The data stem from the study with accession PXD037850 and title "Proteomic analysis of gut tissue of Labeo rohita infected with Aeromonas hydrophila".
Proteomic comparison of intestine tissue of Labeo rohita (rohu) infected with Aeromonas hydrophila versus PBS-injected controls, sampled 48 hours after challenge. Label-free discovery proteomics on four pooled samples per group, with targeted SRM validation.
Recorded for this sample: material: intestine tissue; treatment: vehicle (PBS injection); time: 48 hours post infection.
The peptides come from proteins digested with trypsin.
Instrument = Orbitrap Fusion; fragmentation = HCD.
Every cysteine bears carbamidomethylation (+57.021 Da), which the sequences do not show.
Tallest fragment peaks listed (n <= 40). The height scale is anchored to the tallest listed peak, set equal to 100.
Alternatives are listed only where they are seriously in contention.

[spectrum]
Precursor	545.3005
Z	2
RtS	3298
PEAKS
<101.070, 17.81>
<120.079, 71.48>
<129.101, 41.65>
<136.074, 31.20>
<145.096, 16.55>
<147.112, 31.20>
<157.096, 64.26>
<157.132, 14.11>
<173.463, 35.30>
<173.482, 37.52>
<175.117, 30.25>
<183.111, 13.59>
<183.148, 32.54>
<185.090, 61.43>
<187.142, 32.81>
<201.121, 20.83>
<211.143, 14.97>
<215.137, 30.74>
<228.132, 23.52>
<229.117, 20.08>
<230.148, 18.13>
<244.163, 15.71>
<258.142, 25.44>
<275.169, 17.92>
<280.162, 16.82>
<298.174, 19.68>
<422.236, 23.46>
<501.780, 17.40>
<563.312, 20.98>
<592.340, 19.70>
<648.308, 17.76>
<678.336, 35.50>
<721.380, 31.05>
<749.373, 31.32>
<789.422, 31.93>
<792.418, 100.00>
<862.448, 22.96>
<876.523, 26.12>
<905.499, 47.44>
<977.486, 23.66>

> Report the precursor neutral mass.
The expression (m/z − 1.00728) × 2 evaluates to 1088.586 Da.

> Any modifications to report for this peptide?
None to report.

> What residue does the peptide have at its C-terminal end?
K = lysine.

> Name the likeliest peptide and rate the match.
1. SPIAEAVFQK	firm

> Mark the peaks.
101.070: Imm-Q | 120.079: Imm-F | 129.101: y1-H2O | 147.112: y1 | 157.096: a2 | 183.148: internal PI-CO | 185.090: b2 | 211.143: internal PI | 258.142: y2-NH3 | 275.169: y2 | 280.162: b3-H2O | 298.174: b3 | 422.236: y3 | 501.780: y9++ | 592.340: y5 | 721.380: y6 | 792.418: y7 | 905.499: y8

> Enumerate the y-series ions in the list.
y1, y2, y3, y5, y6, y7, y8 and y9.

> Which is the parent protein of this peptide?
Low molecular weight phosphotyrosine protein phosphatase (H4Q32_015527, A0ABQ8LFS7), residues 50 to 59; it is shared, with other genes numbering 1.

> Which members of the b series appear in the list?
b2 and b3.